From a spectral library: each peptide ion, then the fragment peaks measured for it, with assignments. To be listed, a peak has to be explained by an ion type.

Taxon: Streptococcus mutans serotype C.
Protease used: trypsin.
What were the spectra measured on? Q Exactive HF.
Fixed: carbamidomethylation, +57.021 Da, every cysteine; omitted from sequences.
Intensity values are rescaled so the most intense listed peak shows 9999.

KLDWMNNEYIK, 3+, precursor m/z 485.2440
102.055 ... 2665 "imm(E)",
104.053 ... 1887 "imm(M)",
129.102 ... 9999 "y1-H2O",
130.086 ... 4957 "y1-NH3",
136.076 ... 6008 "imm(Y)",
147.113 ... 6590 "y1",
159.092 ... 6871 "imm(W)",
260.197 ... 1976 "y2",
357.214 ... 771 "b3",
358.138 ... 1238 "internal NNE",
423.263 ... 640 "y3",
543.288 ... 1694 "b4",
648.326 ... 1108 "y5-H2O",
666.348 ... 1329 "y5",
763.363 ... 727 "y6-NH3",
780.397 ... 2090 "y6"
Probability: 0.99

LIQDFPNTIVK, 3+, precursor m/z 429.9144
101.071 ... 743 "imm(Q)",
120.081 ... 9999 "imm(F)",
129.102 ... 1131 "y1-H2O",
130.086 ... 348 "y1-NH3",
147.113 ... 1075 "y1",
199.179 ... 1452 "a2",
227.174 ... 248 "b2",
242.150 ... 263 "internal IQ",
244.094 ... 756 "internal QD",
246.179 ... 580 "y2",
470.265 ... 282 "b4",
574.353 ... 371 "y5",
671.408 ... 782 "y6"
Probability: 0.99

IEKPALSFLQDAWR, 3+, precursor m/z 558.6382
120.081 ... 6747 "imm(F)",
159.092 ... 757 "imm(W)",
169.097 ... 814 "internal PA",
175.119 ... 2104 "y1",
215.139 ... 850 "a2",
243.134 ... 775 "b2",
282.179 ... 591 "internal PAL",
361.198 ... 653 "y2",
432.234 ... 4372 "y3",
547.262 ... 5629 "y4",
657.312 ... 668 "y5-H2O",
658.294 ... 3276 "y5-NH3",
675.319 ... 9999 "y5",
739.437 ... 769 "b7",
788.402 ... 3637 "y6",
886.505 ... 1777 "b8",
935.474 ... 644 "y7"
Probability: 0.99